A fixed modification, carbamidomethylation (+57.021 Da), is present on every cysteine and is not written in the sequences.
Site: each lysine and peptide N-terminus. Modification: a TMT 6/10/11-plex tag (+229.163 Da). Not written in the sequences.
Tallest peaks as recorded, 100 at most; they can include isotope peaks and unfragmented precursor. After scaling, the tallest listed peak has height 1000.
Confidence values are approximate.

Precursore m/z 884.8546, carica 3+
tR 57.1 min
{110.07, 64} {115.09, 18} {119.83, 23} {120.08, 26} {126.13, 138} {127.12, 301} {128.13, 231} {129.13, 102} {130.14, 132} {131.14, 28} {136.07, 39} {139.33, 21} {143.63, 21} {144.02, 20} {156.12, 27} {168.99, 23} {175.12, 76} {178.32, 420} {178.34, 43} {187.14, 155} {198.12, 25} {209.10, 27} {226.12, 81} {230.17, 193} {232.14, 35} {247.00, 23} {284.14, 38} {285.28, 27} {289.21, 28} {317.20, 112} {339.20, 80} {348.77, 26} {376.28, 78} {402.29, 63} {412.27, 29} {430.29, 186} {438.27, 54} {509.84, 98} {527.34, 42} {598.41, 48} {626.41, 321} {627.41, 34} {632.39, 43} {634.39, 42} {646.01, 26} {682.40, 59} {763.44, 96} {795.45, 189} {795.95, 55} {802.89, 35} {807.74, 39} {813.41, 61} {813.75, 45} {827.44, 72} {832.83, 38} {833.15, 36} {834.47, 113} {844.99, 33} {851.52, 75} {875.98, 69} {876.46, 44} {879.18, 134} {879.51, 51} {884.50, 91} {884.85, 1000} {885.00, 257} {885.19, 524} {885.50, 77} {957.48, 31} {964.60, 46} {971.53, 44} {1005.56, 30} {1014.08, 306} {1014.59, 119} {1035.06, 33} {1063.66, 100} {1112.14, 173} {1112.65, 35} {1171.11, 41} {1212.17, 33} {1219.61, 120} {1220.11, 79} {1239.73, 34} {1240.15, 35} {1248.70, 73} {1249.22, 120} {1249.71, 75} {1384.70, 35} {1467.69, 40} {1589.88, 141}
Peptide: SLPVPQLVPETEDEKKR - very high, 99%
PTMs: only the fixed ones
Elemental formula: C110[13C]12H205N26[15N]3O35
Calculated mass: 2651.5467 Da
Intensity explained: 64%
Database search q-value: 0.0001
Source protein: Cytosolic acyl coenzyme A thioester hydrolase (ACOT7, O00154)
Residues: 341-357
Species: Homo sapiens
Observed mass: 2651.542 Da
Order not shown by the fragments: P5-Q6, P9-E10, T11-D13, E14-K16
Fragment matches:
m/z 126.13: reporter ion
m/z 127.12: reporter ion
m/z 128.13: reporter ion
m/z 129.13: reporter ion
m/z 130.14: reporter ion
m/z 131.14: reporter ion
m/z 175.12: y1
m/z 198.12: int. PQ-28
m/z 226.12: int. PQ
m/z 230.17: whole tag
m/z 289.21: a1
m/z 317.20: b1
m/z 339.20: int. PQL
m/z 402.29: a2
m/z 412.27: b2-18
m/z 430.29: b2
m/z 438.27: int. VPQL
m/z 509.84: y4(2+)
m/z 527.34: b3
m/z 598.41: a4
m/z 626.41: b4
m/z 627.41: b4+i
m/z 634.39: int. PVPQLV
m/z 682.40: y7(2+)
m/z 795.45: y9(2+)
m/z 795.95: y9(2+)+i
m/z 844.99: y10(2+)
m/z 851.52: b6
m/z 879.18: precursor-17(3+)
m/z 879.51: precursor-17(3+)+i
m/z 884.85: precursor(3+)
m/z 885.19: precursor(3+)+i
m/z 964.60: b7
m/z 1005.56: y13-17(2+)
m/z 1014.08: y13(2+)
m/z 1014.59: y13(2+)+i
m/z 1063.66: b8
m/z 1112.14: y15(2+)
m/z 1239.73: b16(2+)
m/z 1589.88: y9

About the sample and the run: The sample derives from Homo sapiens. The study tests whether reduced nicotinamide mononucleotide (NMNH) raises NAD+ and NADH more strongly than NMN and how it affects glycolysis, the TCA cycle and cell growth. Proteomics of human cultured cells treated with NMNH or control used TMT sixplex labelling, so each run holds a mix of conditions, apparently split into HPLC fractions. Sample details: material: cultured cells. Peptides were generated by digestion with trypsin. Spectra were recorded on Orbitrap Fusion Lumos using HCD fragmentation.